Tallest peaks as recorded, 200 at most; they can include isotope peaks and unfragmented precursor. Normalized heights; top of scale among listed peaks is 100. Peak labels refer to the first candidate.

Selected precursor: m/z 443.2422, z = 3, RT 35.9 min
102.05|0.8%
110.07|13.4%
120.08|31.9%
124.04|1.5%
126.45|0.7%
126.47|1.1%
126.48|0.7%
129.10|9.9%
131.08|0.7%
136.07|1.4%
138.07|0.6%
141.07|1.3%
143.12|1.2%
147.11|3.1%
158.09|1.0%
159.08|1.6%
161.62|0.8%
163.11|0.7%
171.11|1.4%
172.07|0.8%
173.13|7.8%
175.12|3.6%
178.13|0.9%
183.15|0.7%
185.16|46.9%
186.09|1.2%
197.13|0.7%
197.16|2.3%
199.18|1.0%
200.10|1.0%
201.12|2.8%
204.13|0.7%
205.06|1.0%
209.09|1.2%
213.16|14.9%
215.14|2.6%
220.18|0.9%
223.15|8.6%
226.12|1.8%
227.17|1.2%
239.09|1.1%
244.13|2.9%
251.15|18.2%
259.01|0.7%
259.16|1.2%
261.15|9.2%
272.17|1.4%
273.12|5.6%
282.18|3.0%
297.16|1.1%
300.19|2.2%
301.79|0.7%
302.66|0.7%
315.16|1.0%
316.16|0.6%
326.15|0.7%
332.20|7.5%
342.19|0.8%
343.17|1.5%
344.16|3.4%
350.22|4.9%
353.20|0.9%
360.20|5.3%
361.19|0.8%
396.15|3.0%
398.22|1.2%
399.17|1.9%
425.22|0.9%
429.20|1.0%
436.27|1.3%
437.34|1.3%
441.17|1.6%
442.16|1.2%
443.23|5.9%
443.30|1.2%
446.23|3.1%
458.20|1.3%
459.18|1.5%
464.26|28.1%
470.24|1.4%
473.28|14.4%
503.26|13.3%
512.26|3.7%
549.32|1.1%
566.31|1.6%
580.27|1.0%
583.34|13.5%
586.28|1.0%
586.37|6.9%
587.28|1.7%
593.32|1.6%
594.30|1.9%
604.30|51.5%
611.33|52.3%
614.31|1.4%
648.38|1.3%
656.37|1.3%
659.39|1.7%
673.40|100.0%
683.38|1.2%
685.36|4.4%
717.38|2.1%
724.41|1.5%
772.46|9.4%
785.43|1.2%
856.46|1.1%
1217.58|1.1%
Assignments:
m/z 110.07: immonium H
m/z 120.08: immonium F
m/z 129.10: y1-H2O
m/z 131.08: y2++
m/z 141.07: int TG-H2O
m/z 147.11: y1
m/z 158.09: int NA-CO
m/z 159.08: int TG
m/z 172.07: int GN
m/z 186.09: int NA
m/z 197.13: int IT-H2O
m/z 215.14: int IT
m/z 223.15: a2
m/z 244.13: y2-NH3
m/z 251.15: b2
m/z 261.15: y2
m/z 273.12: int TGN
m/z 297.16: b5-H2O++
m/z 302.66: y6++
m/z 315.16: y3-NH3
m/z 344.16: int TGNA
m/z 350.22: b3
m/z 361.19: int VNF
m/z 436.27: a4
m/z 446.23: y4
m/z 464.26: b4
m/z 503.26: y5
m/z 583.34: a5
m/z 587.28: y6-NH3
m/z 593.32: b5-H2O
m/z 594.30: b5-NH3
m/z 604.30: y6
m/z 611.33: b5
m/z 724.41: b6
Putative peptide: HLVNFITGNANK
Confidence in the match: confident
Chemical formula: C59H94N18O17
Monoisotopic mass: 1326.7044 Da
Precursor mass error: +0.3 ppm
Explained intensity: 49%
Backbone bonds with an ion: 9 of 11
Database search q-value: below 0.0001
Source protein: Inosine triphosphate pyrophosphatase (SMACR_04510, A0A8S8ZZI9)
Location: 10-21
Protein's organism: Sordaria macrospora
Precursor neutral mass: 1326.705 Da
Stretches of unproven order: H1-L2, N9-A10
Further peaks fit a co-eluting peptide: LVSLIQGR/2 at m/z 443.28, with y1 175.12, b2 213.16, b3 300.19, y3 360.20, y4 473.28, y6 673.40, y7 772.46

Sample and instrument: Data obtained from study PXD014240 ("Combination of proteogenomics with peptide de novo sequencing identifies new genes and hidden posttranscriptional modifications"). Organism: Sordaria macrospora. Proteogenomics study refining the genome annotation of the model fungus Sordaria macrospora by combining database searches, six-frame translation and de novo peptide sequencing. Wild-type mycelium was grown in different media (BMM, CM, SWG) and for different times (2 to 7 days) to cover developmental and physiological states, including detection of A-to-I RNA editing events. Conditions of this sample: strain: R19027 (wild type); genotype: wild type; genome: PRJNA391581; material: mycelium; time: 7 days; medium: BMM liquid medium; method: trypsin digestion, pH 8. Enzymatic digestion was performed using trypsin.